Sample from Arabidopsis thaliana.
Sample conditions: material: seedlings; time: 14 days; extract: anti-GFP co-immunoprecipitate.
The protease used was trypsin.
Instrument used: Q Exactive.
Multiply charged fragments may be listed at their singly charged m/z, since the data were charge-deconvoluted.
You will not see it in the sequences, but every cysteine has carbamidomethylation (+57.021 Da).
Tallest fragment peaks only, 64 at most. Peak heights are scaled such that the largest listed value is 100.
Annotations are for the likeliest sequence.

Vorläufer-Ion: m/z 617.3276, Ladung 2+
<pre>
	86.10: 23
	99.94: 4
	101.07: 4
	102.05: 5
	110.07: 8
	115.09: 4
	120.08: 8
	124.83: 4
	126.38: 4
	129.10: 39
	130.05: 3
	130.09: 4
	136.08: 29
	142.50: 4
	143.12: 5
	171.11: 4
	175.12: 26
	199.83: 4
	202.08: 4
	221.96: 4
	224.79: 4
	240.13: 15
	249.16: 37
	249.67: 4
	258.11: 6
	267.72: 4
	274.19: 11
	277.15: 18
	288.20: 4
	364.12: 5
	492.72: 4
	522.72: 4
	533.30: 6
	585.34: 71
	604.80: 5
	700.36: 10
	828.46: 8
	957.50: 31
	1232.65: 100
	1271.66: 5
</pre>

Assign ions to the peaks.
y(1)+ +R = 175.12 | y(5)+ = 585.34 | y(6)+ +D = 700.36 | y(7)+ +K = 828.46 | y(8)+ +E = 957.50 | b(2)+ +YI = 277.15 | a(2)+ = 249.16 | L/I immonium = 86.10 | E immonium = 102.05 | Y immonium = 136.08

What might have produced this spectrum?
1) YIEKDPALER (high)

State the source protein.
Chaperone protein ClpB3, chloroplastic (CLPB3, Q9LF37), residues 398 to 407; number of other genes with the same peptide: 6.

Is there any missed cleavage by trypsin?
Cleavage did not occur after K4; the total is 1.